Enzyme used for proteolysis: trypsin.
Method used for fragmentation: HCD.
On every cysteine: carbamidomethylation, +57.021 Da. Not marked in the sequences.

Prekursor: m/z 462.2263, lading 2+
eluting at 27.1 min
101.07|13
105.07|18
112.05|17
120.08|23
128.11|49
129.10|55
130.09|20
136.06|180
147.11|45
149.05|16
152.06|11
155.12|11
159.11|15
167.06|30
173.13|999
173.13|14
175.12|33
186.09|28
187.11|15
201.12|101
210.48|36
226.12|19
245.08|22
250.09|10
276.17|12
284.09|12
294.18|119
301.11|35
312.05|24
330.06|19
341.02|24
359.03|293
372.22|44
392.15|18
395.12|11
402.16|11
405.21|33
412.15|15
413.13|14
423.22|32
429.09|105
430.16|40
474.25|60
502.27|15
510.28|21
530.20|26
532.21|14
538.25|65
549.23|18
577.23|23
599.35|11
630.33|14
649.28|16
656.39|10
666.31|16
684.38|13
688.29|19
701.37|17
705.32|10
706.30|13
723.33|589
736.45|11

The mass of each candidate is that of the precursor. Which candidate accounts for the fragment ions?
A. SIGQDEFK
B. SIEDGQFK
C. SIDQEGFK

Choice A (SIGQDEFK). Matched b and y ions: 7 for A, 4 for B and 4 for C.

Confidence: 0.99
Peak assignments:
y1: 147.11
y2: 294.18
y3: 423.22
y4: 538.25
y5: 666.31
y6: 723.33
b2: 201.12
y1-H2O: 129.10
y1-NH3: 130.09
y2-H2O: 276.17
y3-H2O: 405.21
y5-NH3: 649.28
y6-H2O: 705.32
y6-NH3: 706.30
a2: 173.13
int GQ: 186.09
int DE: 245.08
int GQD: 301.11
int DEF: 392.15
int GQDE: 430.16
imm Q: 101.07
imm F: 120.08